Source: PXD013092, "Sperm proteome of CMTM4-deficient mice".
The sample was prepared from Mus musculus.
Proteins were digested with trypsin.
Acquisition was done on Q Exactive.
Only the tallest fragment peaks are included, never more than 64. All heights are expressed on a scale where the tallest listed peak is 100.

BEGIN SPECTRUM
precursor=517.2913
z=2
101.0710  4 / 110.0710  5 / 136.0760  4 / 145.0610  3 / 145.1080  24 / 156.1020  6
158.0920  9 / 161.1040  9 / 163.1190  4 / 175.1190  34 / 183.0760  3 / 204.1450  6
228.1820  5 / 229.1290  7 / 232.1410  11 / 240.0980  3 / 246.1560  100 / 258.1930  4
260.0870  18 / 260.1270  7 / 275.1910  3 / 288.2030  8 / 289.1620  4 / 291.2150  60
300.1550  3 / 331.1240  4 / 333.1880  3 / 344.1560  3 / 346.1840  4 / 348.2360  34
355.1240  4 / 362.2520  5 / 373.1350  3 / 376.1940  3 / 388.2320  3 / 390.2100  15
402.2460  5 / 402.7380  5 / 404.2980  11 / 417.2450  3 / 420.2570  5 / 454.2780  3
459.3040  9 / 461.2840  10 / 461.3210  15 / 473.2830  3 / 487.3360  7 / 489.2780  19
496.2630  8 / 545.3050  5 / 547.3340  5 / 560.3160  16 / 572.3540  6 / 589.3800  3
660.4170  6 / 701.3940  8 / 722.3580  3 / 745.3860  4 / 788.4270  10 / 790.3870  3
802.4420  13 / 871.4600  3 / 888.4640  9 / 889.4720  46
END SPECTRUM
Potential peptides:
* (+144.10)-STGVALDAR (high)
Chemical formula: C40[13C]3H76N13[15N]O15 | Calculated monoisotopic mass: 1032.5686 Da | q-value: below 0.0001 | Taxon: Mus musculus
Peak assignments: 175.12 (y1); 246.16 (y2); 545.31 (y5); 701.39 (y7); 802.44 (y8); 232.14 (b1); 333.19 (b2); 390.21 (b3); 489.28 (b4); 560.32 (b5); 788.43 (b7); 158.09 (y1-NH3); 229.13 (y2-NH3); 344.16 (y3-NH3); 204.15 (a1); 461.28 (a4); 300.16 (ALD internal); 145.11 (cleaved tag)